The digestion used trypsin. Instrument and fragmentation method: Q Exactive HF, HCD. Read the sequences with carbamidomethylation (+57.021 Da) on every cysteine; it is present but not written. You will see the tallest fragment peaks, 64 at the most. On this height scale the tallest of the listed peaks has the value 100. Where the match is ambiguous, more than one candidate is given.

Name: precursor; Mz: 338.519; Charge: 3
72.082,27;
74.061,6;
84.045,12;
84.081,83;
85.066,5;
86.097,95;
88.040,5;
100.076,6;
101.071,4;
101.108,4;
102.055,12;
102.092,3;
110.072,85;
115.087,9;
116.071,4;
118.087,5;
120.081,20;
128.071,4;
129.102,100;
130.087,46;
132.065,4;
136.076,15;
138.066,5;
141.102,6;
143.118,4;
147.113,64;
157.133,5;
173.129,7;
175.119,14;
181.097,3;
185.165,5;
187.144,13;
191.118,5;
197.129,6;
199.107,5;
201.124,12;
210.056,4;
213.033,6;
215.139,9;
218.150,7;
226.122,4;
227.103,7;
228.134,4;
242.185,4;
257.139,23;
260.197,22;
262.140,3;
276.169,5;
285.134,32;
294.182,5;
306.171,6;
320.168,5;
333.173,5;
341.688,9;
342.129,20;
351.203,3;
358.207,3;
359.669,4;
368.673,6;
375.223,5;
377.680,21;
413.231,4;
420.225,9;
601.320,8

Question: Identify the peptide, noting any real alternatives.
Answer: HFKPEDLK
Certainty: 95%
Alternatives: none found

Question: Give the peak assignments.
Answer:
- y1++, 74.061
- imm E-H2O, 84.045
- imm K-NH3, 84.081
- imm L/I, 86.097
- imm D, 88.040
- imm K, 101.108
- imm E, 102.055
- imm H, 110.072
- imm F, 120.081
- y1-H2O+, 129.102
- y1-NH3+, 130.087
- y1+, 147.113
- int. PE-CO, 199.107
- int. PE, 227.103
- y2-H2O+, 242.185
- a2+, 257.139
- y2+, 260.197
- int. FK, 276.169
- b2+, 285.134
- b5++, 320.168
- int. PED, 342.129
- b6-H2O++, 368.673
- y3+, 375.223
- b6++, 377.680
- b3+, 413.231
- y5+, 601.320

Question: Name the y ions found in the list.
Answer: y1, y2, y3 and y5.

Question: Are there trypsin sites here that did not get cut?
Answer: Missed sites: 0.

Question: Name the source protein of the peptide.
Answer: Heat shock protein Hsp-16.48/Hsp-16.49 (hsp-16.48, P02513, Caenorhabditis elegans), residues 62 to 69.